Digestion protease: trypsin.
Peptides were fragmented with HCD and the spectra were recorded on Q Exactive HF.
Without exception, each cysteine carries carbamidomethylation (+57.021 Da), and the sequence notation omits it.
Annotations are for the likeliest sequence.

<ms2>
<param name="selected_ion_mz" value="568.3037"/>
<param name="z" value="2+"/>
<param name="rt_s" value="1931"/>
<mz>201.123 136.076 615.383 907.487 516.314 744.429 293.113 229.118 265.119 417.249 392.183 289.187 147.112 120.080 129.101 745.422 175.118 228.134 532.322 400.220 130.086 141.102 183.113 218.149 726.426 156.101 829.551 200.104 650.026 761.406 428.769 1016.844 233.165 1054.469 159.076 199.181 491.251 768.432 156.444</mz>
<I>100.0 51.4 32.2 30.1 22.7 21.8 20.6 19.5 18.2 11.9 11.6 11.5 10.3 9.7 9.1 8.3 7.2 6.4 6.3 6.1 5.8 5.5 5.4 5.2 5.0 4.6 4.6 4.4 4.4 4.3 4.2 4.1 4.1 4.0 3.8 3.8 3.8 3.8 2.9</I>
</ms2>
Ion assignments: 147.112 [y1 +K] | 218.149 [y2 +A] | 289.187 [y3 +A] | 417.249 [y4 +Q] | 516.314 [y5 +V] | 615.383 [y6 +V] | 744.429 [y7 +E] | 907.487 [y8 +Y] | 229.118 [b2 +DI] | 392.183 [b3 +Y] | 129.101 [y1-H2O] | 130.086 [y1-NH3] | 400.220 [y4-NH3] | 201.123 [a2] | 200.104 [int QA] | 228.134 [int VQ] | 265.119 [int YE-CO] | 293.113 [int YE] | 491.251 [int YEVV] | 136.076 [imm Y]
Candidate sequences:
- DIYEVVQAAK, 99%
Monoisotopic mass: 1134.5921 Da; Precursor error: +0.7 ppm; Bonds covered: 8 of 9; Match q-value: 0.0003; Precursor neutral mass: 1134.593 Da; Stretches of unproven order: D1-I2